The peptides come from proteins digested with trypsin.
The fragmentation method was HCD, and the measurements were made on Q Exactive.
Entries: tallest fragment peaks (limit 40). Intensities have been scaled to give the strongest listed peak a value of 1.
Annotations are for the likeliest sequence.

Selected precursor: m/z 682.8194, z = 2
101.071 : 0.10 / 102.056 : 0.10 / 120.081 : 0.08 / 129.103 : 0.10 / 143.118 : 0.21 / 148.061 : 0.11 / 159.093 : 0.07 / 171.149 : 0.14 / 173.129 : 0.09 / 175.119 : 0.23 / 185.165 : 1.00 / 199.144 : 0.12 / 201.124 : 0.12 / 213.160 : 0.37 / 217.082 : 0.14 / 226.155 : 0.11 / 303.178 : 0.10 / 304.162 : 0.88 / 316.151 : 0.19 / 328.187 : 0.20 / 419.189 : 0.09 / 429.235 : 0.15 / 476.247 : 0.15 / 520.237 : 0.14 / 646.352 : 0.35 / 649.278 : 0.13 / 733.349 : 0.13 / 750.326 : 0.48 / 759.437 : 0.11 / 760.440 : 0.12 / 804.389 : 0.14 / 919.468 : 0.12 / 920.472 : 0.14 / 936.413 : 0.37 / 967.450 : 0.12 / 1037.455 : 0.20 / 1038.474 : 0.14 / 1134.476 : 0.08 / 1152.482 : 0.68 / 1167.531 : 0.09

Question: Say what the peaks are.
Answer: 102.056 -> imm E, 159.093 -> imm W, 175.119 -> y1, 185.165 -> a2, 213.160 -> b2, 217.082 -> internal DT, 304.162 -> y2, 328.187 -> b3, 419.189 -> y3, 429.235 -> b4, 520.237 -> y4, 649.278 -> y5, 750.326 -> y6, 936.413 -> y7, 1037.455 -> y8, 1134.476 -> y9-H2O, 1152.482 -> y9

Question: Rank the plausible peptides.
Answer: {"VIDTWTETN[+0.9840]ER": "99%"}

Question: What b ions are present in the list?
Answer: b2, b3 and b4.

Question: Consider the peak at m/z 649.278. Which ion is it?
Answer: The peak at m/z 649.278 is y5: the last 5 residues (ETNER), charge 1+.